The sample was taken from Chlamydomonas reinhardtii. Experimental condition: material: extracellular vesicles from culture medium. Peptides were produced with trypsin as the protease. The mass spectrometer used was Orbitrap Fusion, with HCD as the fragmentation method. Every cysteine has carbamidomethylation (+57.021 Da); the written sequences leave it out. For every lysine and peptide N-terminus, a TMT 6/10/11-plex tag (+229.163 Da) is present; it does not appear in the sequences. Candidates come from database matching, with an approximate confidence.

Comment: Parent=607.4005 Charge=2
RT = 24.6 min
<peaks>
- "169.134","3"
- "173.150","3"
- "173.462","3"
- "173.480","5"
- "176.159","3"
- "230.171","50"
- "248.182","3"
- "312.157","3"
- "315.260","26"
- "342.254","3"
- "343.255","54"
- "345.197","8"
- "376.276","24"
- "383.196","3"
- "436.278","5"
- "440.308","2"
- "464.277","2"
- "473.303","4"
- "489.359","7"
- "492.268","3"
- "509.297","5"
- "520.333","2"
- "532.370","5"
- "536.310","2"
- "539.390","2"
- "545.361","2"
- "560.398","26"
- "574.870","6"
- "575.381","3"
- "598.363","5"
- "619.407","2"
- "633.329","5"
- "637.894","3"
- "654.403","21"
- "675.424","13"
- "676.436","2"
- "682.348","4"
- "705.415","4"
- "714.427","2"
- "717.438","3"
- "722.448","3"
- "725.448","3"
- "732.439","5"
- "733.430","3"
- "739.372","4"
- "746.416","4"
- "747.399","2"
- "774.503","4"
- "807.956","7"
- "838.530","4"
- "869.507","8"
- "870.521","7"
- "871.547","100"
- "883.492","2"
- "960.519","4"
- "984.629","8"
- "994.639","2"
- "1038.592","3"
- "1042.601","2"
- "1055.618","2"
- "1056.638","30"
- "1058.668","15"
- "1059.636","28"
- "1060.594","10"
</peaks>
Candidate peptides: {"LPVDAIK": "99%"}
Calculated monoisotopic mass: 1212.7848 Da
Share of listed intensity explained: 57%
Bond coverage: 6 of 6
Protein's organism: Chlamydomonas reinhardtii
Residues the ladder does not order: none
Matched peaks:
<peaks>
- "169.134","3" (?)
- "173.150","3" (?)
- "173.462","3" (?)
- "173.480","5" (?)
- "176.159","3" (?)
- "230.171","50" (whole tag)
- "248.182","3" (?)
- "312.157","3" (PVD internal)
- "315.260","26" (a1)
- "342.254","3" (?)
- "343.255","54" (b1)
- "345.197","8" (?)
- "376.276","24" (y1)
- "383.196","3" (PVDA internal)
- "436.278","5" (y6^2)
- "440.308","2" (b2)
- "464.277","2" (?)
- "473.303","4" (?)
- "489.359","7" (y2)
- "492.268","3" (?)
- "509.297","5" (?)
- "520.333","2" (?)
- "532.370","5" (?)
- "536.310","2" (?)
- "539.390","2" (?)
- "545.361","2" (?)
- "560.398","26" (y3)
- "574.870","6" (?)
- "575.381","3" (?)
- "598.363","5" (?)
- "619.407","2" (?)
- "633.329","5" (?)
- "637.894","3" (?)
- "654.403","21" (b4)
- "675.424","13" (y4)
- "676.436","2" (?)
- "682.348","4" (?)
- "705.415","4" (?)
- "714.427","2" (?)
- "717.438","3" (?)
- "722.448","3" (?)
- "725.448","3" (?)
- "732.439","5" (?)
- "733.430","3" (?)
- "739.372","4" (?)
- "746.416","4" (?)
- "747.399","2" (?)
- "774.503","4" (?)
- "807.956","7" (?)
- "838.530","4" (b6)
- "869.507","8" (?)
- "870.521","7" (?)
- "871.547","100" (y6)
- "883.492","2" (?)
- "960.519","4" (?)
- "984.629","8" (?)
- "994.639","2" (?)
- "1038.592","3" (?)
- "1042.601","2" (?)
- "1055.618","2" (?)
- "1056.638","30" (?)
- "1058.668","15" (?)
- "1059.636","28" (?)
- "1060.594","10" (?)
</peaks>